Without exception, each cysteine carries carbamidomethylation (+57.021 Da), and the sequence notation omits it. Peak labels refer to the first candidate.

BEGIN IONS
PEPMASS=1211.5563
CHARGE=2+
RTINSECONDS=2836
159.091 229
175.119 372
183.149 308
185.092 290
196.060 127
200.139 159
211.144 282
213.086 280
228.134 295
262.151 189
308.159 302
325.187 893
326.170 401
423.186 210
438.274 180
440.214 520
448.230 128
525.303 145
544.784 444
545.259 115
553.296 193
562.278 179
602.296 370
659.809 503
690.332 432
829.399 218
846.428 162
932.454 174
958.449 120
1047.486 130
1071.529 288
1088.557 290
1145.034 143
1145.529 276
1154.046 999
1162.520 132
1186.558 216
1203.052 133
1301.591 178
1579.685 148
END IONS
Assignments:
| m/z | ion |
|---|---|
| 175.119 | y(1) +R |
| 262.151 | y(2) +S |
| 448.230 | y(3) +W |
| 562.278 | y(4) +N |
| 690.332 | y(5) +Q |
| 846.428 | y(6) +R |
| 1088.557 | y(8) +LE |
| 602.296 | y(9)^2+ +D |
| 659.809 | y(10)^2+ +D |
| 1154.046 | y(18)^2+ |
| 213.086 | b(2) +DP |
| 326.170 | b(3) +L |
| 440.214 | b(4) +N |
| 553.296 | b(5) +L |
| 829.399 | y(6)-NH3 |
| 958.449 | y(7)-NH3 |
| 1071.529 | y(8)-NH3 |
| 1186.558 | y(9)-NH3 |
| 1301.591 | y(10)-NH3 |
| 1579.685 | y(12)-NH3 |
| 1145.034 | y(18)-H2O^2+ |
| 1145.529 | y(18)-NH3^2+ |
| 308.159 | b(3)-H2O |
| 423.186 | b(4)-NH3 |
| 185.092 | a(2) |
| 525.303 | a(5) |
| 1203.052 | prec-NH3^2+ |
| 183.149 | internal PL-CO |
| 200.139 | internal LN-CO |
| 211.144 | internal PL |
| 228.134 | internal LN |
| 325.187 | internal PLN |
| 438.274 | internal PLNL |
| 159.091 | imm W |
Rank 1: DPLNLSWYDDDLERQNWSR (0.99)
Elemental formula: C106H152N30O36
Calculated mass: 2421.0986 Da
Error: -0.2 ppm
Backbone bonds with an ion: 14 of 18
Precursor neutral mass: 2421.098 Da
Order taken from the database: S6-D9, L12-E13

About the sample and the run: Conditions of this sample: run type: standard. The technique used to fragment the peptides was HCD. Origin: chemical peptide synthesis.